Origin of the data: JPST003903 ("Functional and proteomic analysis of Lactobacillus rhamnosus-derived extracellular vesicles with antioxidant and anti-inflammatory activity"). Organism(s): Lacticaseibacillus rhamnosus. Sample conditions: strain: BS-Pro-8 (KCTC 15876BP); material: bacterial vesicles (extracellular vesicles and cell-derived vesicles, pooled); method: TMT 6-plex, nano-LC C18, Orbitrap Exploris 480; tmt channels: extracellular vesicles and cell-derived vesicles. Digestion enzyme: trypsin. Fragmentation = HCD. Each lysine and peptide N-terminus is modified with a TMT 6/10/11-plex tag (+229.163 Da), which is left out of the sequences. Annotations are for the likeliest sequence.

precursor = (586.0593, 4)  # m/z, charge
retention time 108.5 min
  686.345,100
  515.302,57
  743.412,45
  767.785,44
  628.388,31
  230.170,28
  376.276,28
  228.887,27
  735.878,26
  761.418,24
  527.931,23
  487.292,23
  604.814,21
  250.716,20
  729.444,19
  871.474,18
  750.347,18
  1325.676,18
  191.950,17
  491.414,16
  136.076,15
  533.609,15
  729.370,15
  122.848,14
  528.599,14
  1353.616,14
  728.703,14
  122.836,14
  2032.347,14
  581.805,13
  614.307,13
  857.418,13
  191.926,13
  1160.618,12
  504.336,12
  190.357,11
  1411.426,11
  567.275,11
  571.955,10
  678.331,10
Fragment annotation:
mz,ion
376.276,y(1) +K
504.336,y(2) +Q
729.444,y(4) +PQ
604.814,y(8)(2+)
686.345,y(9)(2+) +Y
735.878,y(10)(2+) +V
857.418,y(12)(2+) +DQ
515.302,b(3) +EVG
628.388,b(4) +I
743.412,b(5) +D
871.474,b(6) +Q
1353.616,b(10)-18
581.805,parent-17(4+)
136.076,immonium Y
230.170,whole tag
What it could be: {"EVGIDQVYAEQLPQQK and a calcium ion in place of two protons (+37.947 Da), position not fixed by the fragments": "90%"}